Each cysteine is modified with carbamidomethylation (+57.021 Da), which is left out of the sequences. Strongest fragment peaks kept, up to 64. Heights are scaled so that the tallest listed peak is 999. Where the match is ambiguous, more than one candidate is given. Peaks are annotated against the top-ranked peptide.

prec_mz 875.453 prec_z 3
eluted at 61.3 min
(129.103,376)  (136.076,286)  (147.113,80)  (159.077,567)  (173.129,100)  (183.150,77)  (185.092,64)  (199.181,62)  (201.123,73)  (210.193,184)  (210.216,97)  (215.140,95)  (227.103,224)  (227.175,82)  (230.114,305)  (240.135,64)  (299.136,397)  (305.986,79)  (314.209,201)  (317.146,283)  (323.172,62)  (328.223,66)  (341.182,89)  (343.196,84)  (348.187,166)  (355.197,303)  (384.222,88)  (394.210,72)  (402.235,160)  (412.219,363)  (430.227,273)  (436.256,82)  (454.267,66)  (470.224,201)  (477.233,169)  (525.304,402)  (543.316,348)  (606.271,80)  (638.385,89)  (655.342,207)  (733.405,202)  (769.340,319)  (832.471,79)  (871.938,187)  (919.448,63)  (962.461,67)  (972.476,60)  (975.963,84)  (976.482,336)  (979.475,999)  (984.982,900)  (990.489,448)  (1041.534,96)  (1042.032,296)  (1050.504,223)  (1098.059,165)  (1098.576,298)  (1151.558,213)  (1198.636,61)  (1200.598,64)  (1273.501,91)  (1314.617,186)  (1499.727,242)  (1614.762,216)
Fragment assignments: y1 +K (147.113), y3 +SN (348.187), y4 +E (477.233), y5 +E (606.271), y6 +Y (769.340), y8 +PI (979.475), y9 +A (1050.504), y10 +T (1151.558), y11 +Y (1314.617), y13 +GK (1499.727), y14 +D (1614.762), y15++ +K (871.938), y17++ +PE (984.982), y18++ +I (1041.534), y19++ +L (1098.059), b2 +TG (159.077), b3 +A (230.114), b4 +S (317.146), b5 +I (430.227), b6 +L (543.316), y1-H2O (129.103), y8-NH3 (962.461), y17-H2O++ (975.963), y17-NH3++ (976.482), b4-H2O (299.136), b5-H2O (412.219), b6-H2O (525.304), b7-H2O (638.385), a5 (402.235), int SI-CO (173.129), int IL-CO (199.181), int SI (201.123), int PE (227.103), int IL (227.175), int SIL (314.209), int PEK (355.197), int PEKD (470.224), int PEKDGK (655.342), Imm-Y (136.076)
Leading candidate: TGASILIPEKDGKYTAPIYEESNK - very high, 99%
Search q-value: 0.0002; Protein match: N-acetylmuramoyl-L-alanine amidase (CD630_07840, Q189Y1); Position in protein: 197-220; Organism: Clostridioides difficile; Measured neutral mass: 2623.337 Da; Stretches of unproven order: T1-G2, P8-E9, G12-K13, P17-I18, S22-N23

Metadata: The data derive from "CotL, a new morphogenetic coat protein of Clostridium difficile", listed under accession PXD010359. The sample is from Clostridioides difficile 630. Sample details: strain: 630; material: spores; extract: total spore proteins, urea 8 M. The proteins had been digested by trypsin. The instrument was Q Exactive HF, and the fragmentation method was HCD.